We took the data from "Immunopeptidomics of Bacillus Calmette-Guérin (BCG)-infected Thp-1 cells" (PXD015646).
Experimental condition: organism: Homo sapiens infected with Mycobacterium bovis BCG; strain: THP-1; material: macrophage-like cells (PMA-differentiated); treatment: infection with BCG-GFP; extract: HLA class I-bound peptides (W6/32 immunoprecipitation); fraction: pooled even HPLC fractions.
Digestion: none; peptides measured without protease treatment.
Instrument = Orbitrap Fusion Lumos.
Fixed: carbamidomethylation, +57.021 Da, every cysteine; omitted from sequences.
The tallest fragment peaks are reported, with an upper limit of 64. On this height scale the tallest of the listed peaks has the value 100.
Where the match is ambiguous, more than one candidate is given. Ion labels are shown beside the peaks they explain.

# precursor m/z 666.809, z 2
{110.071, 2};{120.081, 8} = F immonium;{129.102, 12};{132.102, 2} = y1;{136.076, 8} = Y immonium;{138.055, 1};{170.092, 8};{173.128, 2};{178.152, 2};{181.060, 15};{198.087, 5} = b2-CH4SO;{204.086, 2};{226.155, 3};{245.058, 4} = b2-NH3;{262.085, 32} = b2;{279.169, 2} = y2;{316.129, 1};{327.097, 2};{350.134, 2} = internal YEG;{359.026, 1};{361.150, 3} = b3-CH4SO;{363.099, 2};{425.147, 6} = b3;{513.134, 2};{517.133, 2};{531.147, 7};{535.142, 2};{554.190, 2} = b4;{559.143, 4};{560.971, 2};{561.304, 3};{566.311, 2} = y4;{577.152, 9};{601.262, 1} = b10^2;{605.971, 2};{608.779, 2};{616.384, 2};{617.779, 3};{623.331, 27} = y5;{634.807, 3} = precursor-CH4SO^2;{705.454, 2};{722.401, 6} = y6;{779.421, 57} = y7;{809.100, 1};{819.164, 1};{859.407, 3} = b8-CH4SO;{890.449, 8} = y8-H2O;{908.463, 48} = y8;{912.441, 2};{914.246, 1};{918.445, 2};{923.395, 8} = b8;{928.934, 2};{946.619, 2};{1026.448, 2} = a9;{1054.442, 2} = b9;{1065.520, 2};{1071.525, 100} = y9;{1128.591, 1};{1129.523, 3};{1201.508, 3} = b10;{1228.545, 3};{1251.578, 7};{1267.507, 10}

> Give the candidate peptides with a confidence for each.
{"NM[Oxidation]YEGVGRMFI": "99%"}